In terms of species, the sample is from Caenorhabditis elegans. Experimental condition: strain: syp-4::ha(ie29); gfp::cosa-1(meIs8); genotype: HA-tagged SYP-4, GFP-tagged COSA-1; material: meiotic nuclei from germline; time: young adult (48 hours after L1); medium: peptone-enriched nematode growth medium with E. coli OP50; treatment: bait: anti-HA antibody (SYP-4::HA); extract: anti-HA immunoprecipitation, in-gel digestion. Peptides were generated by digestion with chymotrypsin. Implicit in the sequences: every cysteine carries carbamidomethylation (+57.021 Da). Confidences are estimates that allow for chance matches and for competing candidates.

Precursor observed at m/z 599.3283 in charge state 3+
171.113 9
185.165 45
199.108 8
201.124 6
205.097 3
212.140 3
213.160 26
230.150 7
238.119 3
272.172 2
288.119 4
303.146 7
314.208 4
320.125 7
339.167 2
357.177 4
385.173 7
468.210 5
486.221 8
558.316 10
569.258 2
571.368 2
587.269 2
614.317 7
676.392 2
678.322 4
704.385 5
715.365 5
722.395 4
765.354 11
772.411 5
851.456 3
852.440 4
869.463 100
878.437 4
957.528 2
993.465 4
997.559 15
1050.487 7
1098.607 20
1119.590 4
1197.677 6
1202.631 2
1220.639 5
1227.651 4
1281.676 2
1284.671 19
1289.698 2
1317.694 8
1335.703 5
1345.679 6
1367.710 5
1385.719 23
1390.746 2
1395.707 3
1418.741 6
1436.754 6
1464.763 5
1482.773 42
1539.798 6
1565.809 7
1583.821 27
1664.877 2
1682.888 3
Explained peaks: 303.146 [y2], 558.316 [y4], 772.411 [y6], 869.463 [y7], 997.559 [y8], 1098.607 [y9], 1227.651 [y10], 1284.671 [y11], 1385.719 [y12], 1482.773 [y13], 1583.821 [y14], 1682.888 [y15], 213.160 [b2], 314.208 [b3], 851.456 [y7-18], 852.440 [y7-17], 1367.710 [y12-18], 1464.763 [y13-18], 1565.809 [y14-18], 1664.877 [y15-18], 185.165 [a2], 171.113 [int TP-28], 199.108 [int TP], 201.124 [int VT], 212.140 [int TK-18], 230.150 [int TK], 288.119 [int TGE], 357.177 [int TPTG], 385.173 [int PTGE], 486.221 [int PTGET], 614.317 [int PTGETK], 704.385 [int PVDRVH]
Sequences that fit:
1) IVTPTGETKPVDRVHF - 99%
Molecular formula: C81H130N22O24
Precursor mass error: +0.1 ppm
Share of listed intensity explained: 77%
Bond coverage: 12 of 15
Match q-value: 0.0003
Taxon: Caenorhabditis elegans